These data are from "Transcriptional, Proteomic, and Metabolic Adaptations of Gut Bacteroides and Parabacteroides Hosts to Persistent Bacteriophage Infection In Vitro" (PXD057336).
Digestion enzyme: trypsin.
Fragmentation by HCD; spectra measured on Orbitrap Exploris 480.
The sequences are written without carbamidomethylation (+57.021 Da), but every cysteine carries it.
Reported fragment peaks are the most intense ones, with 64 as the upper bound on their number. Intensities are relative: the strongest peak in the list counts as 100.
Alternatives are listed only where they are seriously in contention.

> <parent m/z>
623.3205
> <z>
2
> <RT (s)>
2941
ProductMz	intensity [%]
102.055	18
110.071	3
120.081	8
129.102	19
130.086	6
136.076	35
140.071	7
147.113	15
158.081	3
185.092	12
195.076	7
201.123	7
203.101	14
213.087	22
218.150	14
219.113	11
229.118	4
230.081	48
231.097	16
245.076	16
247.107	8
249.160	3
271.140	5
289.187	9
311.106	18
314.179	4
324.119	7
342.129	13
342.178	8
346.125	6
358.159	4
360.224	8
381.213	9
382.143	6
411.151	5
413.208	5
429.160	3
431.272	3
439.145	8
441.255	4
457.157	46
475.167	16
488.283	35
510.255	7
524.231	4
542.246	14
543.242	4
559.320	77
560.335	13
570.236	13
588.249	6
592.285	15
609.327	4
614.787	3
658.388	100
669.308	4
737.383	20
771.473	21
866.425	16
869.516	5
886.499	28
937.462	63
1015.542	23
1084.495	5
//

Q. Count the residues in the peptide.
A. Residue count: 13.

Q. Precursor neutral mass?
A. First m/z − 1.00728, then × 2: 1244.626 Da.

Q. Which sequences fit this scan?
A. ETEDIVAGAAAAK
Posterior probability: 99%

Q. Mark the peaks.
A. 147.11: y1 +K, 218.15: y2 +A, 289.19: y3 +A, 360.22: y4 +A, 488.28: y6 +GA, 559.32: y7 +A, 658.39: y8 +V, 771.47: y9 +I, 886.50: y10 +D, 1015.54: y11 +E, 231.10: b2 +ET, 475.17: b4 +ED, 588.25: b5 +I, 129.10: y1-H2O, 130.09: y1-NH3, 201.12: y2-NH3, 213.09: b2-H2O, 342.13: b3-H2O, 457.16: b4-H2O, 570.24: b5-H2O, 669.31: b6-H2O, 102.06: a1, 203.10: a2, 229.12: internal DI, 245.08: internal ED, 271.14: internal AGAA, 346.13: internal TED, 358.16: internal EDI
Probable second peptide in the scan: YM[+15.9949]AEGAVEYAK, charge 2, m/z 624.28; its peaks: 311.11: b2, 381.21: y3, 382.14: b3, 510.26: y4, 609.33: y5, 737.38: y7, 866.43: y8, 937.46: y9, 1084.50: y10